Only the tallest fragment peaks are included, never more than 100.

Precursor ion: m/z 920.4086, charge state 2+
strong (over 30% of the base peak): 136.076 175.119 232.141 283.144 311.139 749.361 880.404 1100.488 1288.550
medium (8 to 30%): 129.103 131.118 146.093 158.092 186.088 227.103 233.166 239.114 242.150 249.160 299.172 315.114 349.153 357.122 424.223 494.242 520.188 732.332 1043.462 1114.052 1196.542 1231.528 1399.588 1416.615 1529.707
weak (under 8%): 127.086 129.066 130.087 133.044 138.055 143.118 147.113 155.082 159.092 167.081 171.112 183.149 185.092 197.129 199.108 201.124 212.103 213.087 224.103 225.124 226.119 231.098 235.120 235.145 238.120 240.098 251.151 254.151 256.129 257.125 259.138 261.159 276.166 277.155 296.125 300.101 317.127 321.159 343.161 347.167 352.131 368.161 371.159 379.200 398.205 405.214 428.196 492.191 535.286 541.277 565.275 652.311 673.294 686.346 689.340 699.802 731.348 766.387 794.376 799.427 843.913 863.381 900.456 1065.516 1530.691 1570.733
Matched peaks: y1 at 175.12, y2 at 276.17, y4 at 494.24, y5 at 565.28, y6 at 652.31, y7 at 749.36, y8 at 880.40, y9 at 1043.46, y10 at 1100.49, y11 at 1231.53, y12 at 1288.55, y13 at 1416.62, y14 at 1529.71, b2 at 311.14, b3 at 424.22, y1-NH3 at 158.09, y2-NH3 at 259.14, y7-H2O at 731.35, y7-NH3 at 732.33, y8-NH3 at 863.38, y13-NH3 at 1399.59, y13-H2O^2 at 699.80, a2 at 283.14, int. PS-H2O at 167.08, int. PS at 185.09, int. QG at 186.09, int. FL-CO at 233.17, int. PSA-H2O at 238.12, int. LQ at 242.15, int. PSA at 256.13, int. FL at 261.16, int. LQG at 299.17, int. QGM at 317.13, int. PSAS at 343.16, int. MGY at 352.13, Imm-Y at 136.08
Top candidate: YFLQGMGYMPSASMTR (confidence 99%)
Modified residues: none | Formula: C81H122N20O23S3 | Error: -6.9 ppm | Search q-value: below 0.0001 | Neutral mass: 1838.803 Da

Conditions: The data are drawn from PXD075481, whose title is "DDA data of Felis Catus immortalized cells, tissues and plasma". Biological source: Felis catus. Tissue homogenized in 8 M urea, reduced (TCEP), alkylated (iodoacetamide), trypsin digested, C18 cleaned; nanoLC DDA on Q Exactive HF, mostly 4 h gradients, three replicate runs per tissue. Protein cleavage by trypsin. The peptide ions were fragmented by HCD; the mass spectrometer was Q Exactive HF.